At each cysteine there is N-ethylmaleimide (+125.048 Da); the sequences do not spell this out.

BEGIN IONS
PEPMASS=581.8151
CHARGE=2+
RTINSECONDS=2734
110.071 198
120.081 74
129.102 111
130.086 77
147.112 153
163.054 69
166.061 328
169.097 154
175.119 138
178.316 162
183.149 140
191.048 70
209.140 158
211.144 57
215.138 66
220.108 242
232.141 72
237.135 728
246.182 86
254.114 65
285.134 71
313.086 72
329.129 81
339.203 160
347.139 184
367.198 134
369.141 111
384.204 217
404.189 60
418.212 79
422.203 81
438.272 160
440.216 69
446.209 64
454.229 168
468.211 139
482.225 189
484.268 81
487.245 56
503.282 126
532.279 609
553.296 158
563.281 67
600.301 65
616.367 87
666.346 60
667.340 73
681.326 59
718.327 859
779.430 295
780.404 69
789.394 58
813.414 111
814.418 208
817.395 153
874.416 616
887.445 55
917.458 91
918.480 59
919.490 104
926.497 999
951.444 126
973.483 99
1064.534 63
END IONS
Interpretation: VHFYIEQVK (99%)
Modified residues: none
Chemical formula: C56H83N13O14
Share of listed intensity explained: 38%
Observed mass: 1161.616 Da
Order not fixed by the main ion series: none
Peak assignments:
imm. H 110.07
imm. F 120.08
y1-H2O 129.10
y1-NH3 130.09
y1 147.11
a2 209.14
b2 237.14
y2 246.18
b3 384.20
y4 503.28
y8^2+ 532.28
y5 616.37
y6 779.43
b6 789.39
b7 917.46
y7 926.50

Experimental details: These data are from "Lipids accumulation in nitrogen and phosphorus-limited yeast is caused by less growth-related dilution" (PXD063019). The study's record names Yarrowia lipolytica and Rhodotorula toruloides. For digestion, trypsin was used. The peptide ions were fragmented by HCD.